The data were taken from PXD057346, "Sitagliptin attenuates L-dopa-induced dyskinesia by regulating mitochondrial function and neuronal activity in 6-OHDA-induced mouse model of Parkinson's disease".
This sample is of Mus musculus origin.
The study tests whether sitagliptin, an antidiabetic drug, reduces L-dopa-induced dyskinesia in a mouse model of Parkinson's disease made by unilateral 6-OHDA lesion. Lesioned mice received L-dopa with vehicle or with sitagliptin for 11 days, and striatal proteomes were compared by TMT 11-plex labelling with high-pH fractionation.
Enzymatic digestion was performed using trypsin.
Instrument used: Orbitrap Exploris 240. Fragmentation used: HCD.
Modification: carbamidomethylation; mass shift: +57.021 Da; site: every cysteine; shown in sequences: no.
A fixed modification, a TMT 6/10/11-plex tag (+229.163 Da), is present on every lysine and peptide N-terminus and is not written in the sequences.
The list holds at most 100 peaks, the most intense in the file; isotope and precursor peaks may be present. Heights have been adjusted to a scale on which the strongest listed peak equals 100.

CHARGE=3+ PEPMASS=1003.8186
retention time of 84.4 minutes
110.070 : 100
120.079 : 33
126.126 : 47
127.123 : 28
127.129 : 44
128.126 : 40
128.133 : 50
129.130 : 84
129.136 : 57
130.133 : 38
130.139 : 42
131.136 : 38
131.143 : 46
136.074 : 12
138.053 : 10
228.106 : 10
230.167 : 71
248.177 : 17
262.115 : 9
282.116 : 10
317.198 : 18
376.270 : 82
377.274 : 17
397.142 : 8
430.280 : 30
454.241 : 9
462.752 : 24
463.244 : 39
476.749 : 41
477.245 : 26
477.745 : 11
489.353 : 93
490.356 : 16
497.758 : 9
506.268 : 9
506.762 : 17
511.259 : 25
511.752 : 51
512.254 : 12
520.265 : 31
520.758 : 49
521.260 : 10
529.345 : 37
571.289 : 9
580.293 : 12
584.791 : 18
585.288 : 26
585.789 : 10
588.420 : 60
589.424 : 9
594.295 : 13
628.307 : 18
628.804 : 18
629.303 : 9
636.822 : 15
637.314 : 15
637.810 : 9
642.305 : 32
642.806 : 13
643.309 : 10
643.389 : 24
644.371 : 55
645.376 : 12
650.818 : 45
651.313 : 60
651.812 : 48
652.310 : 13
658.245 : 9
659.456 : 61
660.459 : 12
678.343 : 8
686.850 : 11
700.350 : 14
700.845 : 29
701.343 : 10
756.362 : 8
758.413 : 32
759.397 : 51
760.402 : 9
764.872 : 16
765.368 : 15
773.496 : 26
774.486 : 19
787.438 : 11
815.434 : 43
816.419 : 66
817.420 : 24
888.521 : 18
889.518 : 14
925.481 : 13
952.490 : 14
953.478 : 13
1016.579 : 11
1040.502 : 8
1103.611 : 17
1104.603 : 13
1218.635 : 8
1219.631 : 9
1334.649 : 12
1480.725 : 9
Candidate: SIVN[+0.9840]N[+0.9840]GHSFNVEFDDSQDNAVLK, 85%; alternatively SIVNN[+0.9840]GHSFN[+0.9840]VEFDDSQDNAVLK, 10%
Monoisotopic mass: 3008.4769 Da; Precursor error: -14.3 ppm; Explained intensity: 75%; Bonds covered: 21 of 22; Residues whose order the peaks leave open: F13-D14
Fragment annotation under the best match:
110.070 → immonium H
489.353 → y2
129.130 → reporter ion
376.270 → y1
230.167 → cleaved tag
816.419 → b6
659.456 → y4
651.313 → b10 2+
588.420 → y3
129.136 → reporter ion
644.371 → b4
511.752 → b8-H2O 2+
759.397 → b5
128.133 → reporter ion
520.758 → b8 2+
651.812 → b10 2+ isotope
126.126 → reporter ion
131.143 → reporter ion
127.129 → reporter ion
130.139 → reporter ion
128.126 → reporter ion
130.133 → reporter ion
131.136 → reporter ion
529.345 → b3
120.079 → immonium F
642.305 → b10-H2O 2+
430.280 → b2
700.845 → b11 2+
127.123 → reporter ion
585.288 → b9-H2O 2+
773.496 → y5
477.245 → b7 2+
817.420 → b6 isotope
317.198 → b1
888.521 → y6
1103.611 → y8
377.274 → y1 isotope
490.356 → y2 isotope
889.518 → y6 isotope
652.310 → b10 2+ 2nd isotope
953.478 → b7
594.295 → b9 2+
642.806 → b10-H2O 2+ isotope
925.481 → a7
512.254 → b8-H2O 2+ isotope
660.459 → y4 isotope
645.376 → b4 isotope
477.745 → b7 2+ isotope
1016.579 → y7
521.260 → b8 2+ isotope
701.343 → b11 2+ isotope
585.789 → b9-H2O 2+ isotope
643.309 → b10-H2O 2+ 2nd isotope
282.116 → GHS internal
589.424 → y3 isotope
760.402 → b5 isotope
1480.725 → y11
262.115 → FN internal
1219.631 → y9 isotope
397.142 → N[+0.9840]GHS internal
1040.502 → b8
756.362 → b12-H2O 2+
1218.635 → y9